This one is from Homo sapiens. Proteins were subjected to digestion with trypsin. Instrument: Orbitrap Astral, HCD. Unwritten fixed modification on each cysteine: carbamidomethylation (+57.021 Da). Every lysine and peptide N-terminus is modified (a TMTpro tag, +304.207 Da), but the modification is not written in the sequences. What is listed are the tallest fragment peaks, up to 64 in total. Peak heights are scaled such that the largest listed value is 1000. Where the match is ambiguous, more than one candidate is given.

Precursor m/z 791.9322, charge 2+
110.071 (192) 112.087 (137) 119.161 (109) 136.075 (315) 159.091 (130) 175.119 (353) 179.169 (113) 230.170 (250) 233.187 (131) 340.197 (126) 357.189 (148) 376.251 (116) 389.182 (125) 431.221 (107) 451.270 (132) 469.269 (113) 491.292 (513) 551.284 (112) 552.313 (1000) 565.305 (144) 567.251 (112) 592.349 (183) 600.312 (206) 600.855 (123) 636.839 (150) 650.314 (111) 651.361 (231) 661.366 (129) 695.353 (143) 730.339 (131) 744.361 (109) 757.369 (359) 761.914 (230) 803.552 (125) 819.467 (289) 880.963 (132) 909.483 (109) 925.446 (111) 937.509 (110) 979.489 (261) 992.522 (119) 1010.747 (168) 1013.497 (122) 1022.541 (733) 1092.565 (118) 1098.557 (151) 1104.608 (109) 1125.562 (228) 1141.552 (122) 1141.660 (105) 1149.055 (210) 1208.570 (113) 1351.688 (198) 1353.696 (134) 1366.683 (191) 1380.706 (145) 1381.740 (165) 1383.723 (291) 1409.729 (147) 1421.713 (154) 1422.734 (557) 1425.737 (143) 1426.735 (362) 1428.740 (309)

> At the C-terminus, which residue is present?
Arginine [R].

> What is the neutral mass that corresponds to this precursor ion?
It comes to 1581.850 Da, via (m/z − 1.00728) × 2.

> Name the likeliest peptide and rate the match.
WLNTPN[Deamidated]TYLR
Match probability: 0.99

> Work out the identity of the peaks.
| m/z | ion |
|---|---|
| 552.31 | y4 |
| 491.29 | b1 |
| 175.12 | y1 |
| 136.08 | imm(Y) |
| 819.47 | b4 |
| 979.49 | y8 |
| 112.09 | imm(R-NH3) |
| 451.27 | y3 |
| 159.09 | imm(W) |
| 1092.57 | y9 |
| 650.31 | y5-NH3 |

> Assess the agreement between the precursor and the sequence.
The deviation from the calculated m/z of 791.9311 is +1.4 ppm.